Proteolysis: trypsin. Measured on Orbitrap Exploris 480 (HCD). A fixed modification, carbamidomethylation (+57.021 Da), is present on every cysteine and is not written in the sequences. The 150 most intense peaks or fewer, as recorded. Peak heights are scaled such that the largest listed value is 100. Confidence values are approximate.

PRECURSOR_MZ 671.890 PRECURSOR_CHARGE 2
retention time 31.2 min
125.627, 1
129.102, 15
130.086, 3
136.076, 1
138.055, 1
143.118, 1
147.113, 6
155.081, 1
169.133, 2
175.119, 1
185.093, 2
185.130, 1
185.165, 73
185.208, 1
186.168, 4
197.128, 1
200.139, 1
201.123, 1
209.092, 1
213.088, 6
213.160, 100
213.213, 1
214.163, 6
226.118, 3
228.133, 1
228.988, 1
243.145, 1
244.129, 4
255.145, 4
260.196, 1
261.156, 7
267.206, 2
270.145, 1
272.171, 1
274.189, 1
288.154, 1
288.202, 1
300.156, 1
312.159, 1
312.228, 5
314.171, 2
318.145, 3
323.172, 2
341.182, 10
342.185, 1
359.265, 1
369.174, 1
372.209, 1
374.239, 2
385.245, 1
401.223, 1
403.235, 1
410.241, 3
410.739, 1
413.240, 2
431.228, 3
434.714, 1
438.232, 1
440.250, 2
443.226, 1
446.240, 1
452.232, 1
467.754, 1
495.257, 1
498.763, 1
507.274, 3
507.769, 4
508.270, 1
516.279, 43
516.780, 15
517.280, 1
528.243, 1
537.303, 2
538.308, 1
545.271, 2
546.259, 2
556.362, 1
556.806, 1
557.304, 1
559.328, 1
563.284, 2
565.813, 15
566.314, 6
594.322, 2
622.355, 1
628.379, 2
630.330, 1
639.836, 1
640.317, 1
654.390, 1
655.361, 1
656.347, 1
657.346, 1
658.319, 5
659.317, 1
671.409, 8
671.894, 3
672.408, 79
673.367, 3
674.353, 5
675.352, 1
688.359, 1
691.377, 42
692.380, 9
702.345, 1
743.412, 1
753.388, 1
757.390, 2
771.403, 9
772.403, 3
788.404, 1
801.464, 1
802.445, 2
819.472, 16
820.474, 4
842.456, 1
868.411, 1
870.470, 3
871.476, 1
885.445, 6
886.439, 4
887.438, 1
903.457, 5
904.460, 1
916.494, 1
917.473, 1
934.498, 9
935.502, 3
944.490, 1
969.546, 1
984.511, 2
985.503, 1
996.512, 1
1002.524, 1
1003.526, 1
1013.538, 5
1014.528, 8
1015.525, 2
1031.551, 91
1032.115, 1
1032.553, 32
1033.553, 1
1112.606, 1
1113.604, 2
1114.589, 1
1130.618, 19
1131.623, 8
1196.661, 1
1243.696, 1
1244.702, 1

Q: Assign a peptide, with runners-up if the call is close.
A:
#1 VIVPDKPGYLNK (99%)

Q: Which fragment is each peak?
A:
147.113 → y1
261.156 → y2
374.239 → y3
537.303 → y4
594.322 → y5
691.377 → y6
819.472 → y7
410.241 → y7²⁺
934.498 → y8
467.754 → y8²⁺
1031.551 → y9
516.279 → y9²⁺
1130.618 → y10
565.813 → y10²⁺
1243.696 → y11
622.355 → y11²⁺
213.160 → b2
312.228 → b3
969.546 → b9
1196.661 → b11
129.102 → y1-H2O
130.086 → y1-NH3
243.145 → y2-H2O
244.129 → y2-NH3
674.353 → y6-NH3
802.445 → y7-NH3
916.494 → y8-H2O
917.473 → y8-NH3
1013.538 → y9-H2O
1014.528 → y9-NH3
507.274 → y9-H2O²⁺
507.769 → y9-NH3²⁺
1112.606 → y10-H2O
556.806 → y10-H2O²⁺
185.165 → a2
671.894 → precursor²⁺
155.081 → internal-PG
169.133 → internal-VP-CO
185.093 → internal-PD-CO
197.128 → internal-VP
200.139 → internal-LN-CO
213.088 → internal-PD
228.133 → internal-LN
318.145 → internal-PGY
341.182 → internal-PDK
431.228 → internal-PGYL
438.232 → internal-PDKP
440.250 → internal-VPDK
446.240 → internal-KPGY
495.257 → internal-PDKPG
545.271 → internal-PGYLN
658.319 → internal-PDKPGY
136.076 → imm(Y)
186.168 → a2 isotope
214.163 → b2 isotope
342.185 → internal-PDK isotope
410.739 → y7²⁺ isotope
508.270 → y9-NH3²⁺ isotope
516.780 → y9²⁺ isotope
517.280 → y9²⁺ 2nd isotope
538.308 → y4 isotope
557.304 → y10-H2O²⁺ isotope
566.314 → y10²⁺ isotope
659.317 → internal-PDKPGY isotope
675.352 → y6-NH3 isotope
692.380 → y6 isotope
820.474 → y7 isotope
935.502 → y8 isotope
1015.525 → y9-NH3 isotope
1032.553 → y9 isotope
1033.553 → y9 2nd isotope
1131.623 → y10 isotope
1244.702 → y11 isotope

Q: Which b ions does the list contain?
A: b2, b3, b9 and b11.